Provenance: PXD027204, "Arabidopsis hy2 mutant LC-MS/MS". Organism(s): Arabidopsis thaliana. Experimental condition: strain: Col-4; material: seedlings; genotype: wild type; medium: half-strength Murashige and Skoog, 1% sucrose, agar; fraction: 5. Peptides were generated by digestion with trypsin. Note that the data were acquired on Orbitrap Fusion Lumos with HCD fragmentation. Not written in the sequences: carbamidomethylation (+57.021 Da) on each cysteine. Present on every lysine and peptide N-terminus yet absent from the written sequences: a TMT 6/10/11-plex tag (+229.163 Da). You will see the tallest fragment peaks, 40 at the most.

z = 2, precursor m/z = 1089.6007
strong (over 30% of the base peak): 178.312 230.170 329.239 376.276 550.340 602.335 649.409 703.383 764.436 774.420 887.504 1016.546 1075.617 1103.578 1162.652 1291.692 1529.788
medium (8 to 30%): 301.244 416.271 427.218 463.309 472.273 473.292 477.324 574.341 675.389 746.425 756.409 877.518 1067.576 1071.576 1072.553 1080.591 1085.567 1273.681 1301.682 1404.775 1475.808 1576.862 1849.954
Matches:
1. VSGETAIESPTIDVSSK: 99%
Modifications: only the fixed ones
Molecular formula: C88[13C]8H162N20[15N]2O34
Precursor error: +1.6 ppm
Measured neutral mass: 2177.187 Da
Peak annotations: b6 at 774.42, whole tag at 230.17, y4 at 649.41, b8 at 1016.55, y8 at 1075.62, b7 at 887.50, y9 at 1162.65, y3 at 550.34, b4 at 602.34, b1 at 329.24, b5 at 703.38, b9 at 1103.58, y10 at 1291.69, y5 at 764.44, b13 at 1529.79, y1 at 376.28, parent-H2O^2 at 1080.59, a1 at 301.24, y2 at 463.31, y11 at 1404.78, b2 at 416.27, y13 at 1576.86, a4 at 574.34, y16 at 1849.95, y12 at 1475.81, y5-H2O at 746.43, b6-H2O at 756.41, y6 at 877.52, b9-H2O at 1085.57, y10-H2O at 1273.68, int(IESP) at 427.22, b3 at 473.29, b11 at 1301.68, a5 at 675.39